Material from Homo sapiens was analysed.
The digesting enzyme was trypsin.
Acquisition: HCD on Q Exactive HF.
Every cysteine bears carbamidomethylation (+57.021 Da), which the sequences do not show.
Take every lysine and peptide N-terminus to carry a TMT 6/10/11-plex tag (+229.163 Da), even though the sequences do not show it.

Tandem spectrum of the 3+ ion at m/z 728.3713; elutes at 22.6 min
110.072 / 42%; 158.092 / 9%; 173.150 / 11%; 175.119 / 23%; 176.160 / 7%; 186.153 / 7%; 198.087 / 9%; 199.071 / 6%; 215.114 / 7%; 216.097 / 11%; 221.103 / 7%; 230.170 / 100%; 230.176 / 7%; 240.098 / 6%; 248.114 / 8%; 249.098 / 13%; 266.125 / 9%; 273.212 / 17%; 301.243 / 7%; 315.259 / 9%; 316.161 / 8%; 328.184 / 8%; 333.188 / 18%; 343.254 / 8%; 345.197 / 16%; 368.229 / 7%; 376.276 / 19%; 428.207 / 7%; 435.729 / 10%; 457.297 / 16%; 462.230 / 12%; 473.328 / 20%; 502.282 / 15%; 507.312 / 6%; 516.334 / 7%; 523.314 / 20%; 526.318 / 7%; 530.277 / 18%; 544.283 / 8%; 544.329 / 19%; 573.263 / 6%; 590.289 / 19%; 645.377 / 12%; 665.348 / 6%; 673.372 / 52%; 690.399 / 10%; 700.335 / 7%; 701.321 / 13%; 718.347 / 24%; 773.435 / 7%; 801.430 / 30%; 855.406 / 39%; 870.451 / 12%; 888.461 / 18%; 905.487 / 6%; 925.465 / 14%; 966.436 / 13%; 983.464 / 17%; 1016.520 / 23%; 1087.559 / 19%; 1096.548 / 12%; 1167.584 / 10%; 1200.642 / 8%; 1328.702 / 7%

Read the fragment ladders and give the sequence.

Taking the precursor at m/z 728.3713 with its charge of 3+, we get a neutral mass of 2182.092 Da.

For the y series, read from the C-terminus and start from water plus a proton (19.018):
y1 175.119: +156.101 = R
y3 333.188: +158.069 = tentatively A + S, or G + T, order unknown
y4 462.230: +129.042 = E
y5 590.289: +128.059 = Q
y6 718.347: +128.058 = Q
y7 855.406: +137.059 = H
y8 983.464: +128.058 = Q
y9 1096.548: +113.084 = L/I
y10 1167.584: +71.036 = A
From the last y ion to the intact peptide (MH+): 1015.52 = unidentified residues

b-ion ladder, read starting at the N-terminus, from a single proton (1.007):
b1 343.254: +342.247 = L/I with the terminal +229.16
b2 457.297: +114.043 = N
b3 544.329: +87.032 = S
b4 673.372: +129.043 = E
b5 801.430: +128.058 = Q
b6 888.461: +87.031 = S
b7 1016.520: +128.059 = Q
b8 1087.559: +71.039 = A
b9 1200.642: +113.083 = L/I
b10 1328.702: +128.060 = Q

What the steps support is LNSEQSQALQHQQE[158.069 Da]R; they leave the rest open. L stands for leucine or isoleucine, which have the same mass.

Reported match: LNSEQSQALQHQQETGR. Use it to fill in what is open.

158.069 Da is TG, whose residues add up to 158.069.
Whole peptide: calculated 2182.093 Da, measured 2182.092.

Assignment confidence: confident
Explained peaks:
110.072 H immonium
158.092 y1-NH3
175.119 y1
198.087 QS-H2O internal
215.114 y2-NH3
216.097 QS internal
230.170 cleaved tag
266.125 QH internal
315.259 a1
316.161 y3-NH3
333.188 y3
343.254 b1
428.207 y7 2+
457.297 b2
462.230 y4
516.334 a3
526.318 b3-H2O
544.329 b3
573.263 y5-NH3
590.289 y5
645.377 a4
673.372 b4
700.335 y6-H2O
701.321 y6-NH3
718.347 y6
773.435 a5
801.430 b5
855.406 y7
870.451 b6-H2O
888.461 b6
966.436 y8-NH3
983.464 y8
1016.520 b7
1087.559 b8
1096.548 y9
1167.584 y10
1200.642 b9
1328.702 b10